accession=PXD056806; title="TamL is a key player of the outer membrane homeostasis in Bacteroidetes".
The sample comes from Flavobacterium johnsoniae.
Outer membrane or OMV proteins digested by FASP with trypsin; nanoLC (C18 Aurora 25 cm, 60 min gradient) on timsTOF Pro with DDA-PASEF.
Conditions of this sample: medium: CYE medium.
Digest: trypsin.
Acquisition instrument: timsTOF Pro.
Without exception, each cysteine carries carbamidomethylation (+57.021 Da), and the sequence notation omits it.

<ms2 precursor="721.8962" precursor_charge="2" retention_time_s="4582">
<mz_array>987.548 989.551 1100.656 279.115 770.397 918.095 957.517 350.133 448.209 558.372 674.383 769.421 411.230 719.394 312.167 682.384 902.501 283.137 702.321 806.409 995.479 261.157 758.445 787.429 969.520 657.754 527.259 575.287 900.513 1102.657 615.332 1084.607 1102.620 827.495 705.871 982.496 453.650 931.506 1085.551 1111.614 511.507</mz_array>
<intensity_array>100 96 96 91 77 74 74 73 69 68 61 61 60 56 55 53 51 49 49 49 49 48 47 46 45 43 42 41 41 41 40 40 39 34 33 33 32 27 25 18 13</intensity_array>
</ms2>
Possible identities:
* DLNISLNDLIANK 99%
Chemical formula: C62H107N17O22 | Calculated monoisotopic mass: 1441.7777 Da | Error: +0.1 ppm | Matched intensity: 24% | Protein: S1 motif domain-containing protein (SAMN05444388_101924, A0A1M5HMM2) | Residues: 568-580 | Protein's organism: Flavobacterium johnsoniae | Stretches of unproven order: D1-I4, N12-K13
Labelled peaks: y9 (987.55) | b7 (770.40) | y5 (558.37) | y7-H2O (769.42) | y2 (261.16) | y7 (787.43) | y9-H2O (969.52) | y8 (900.51) | b10 (1111.61)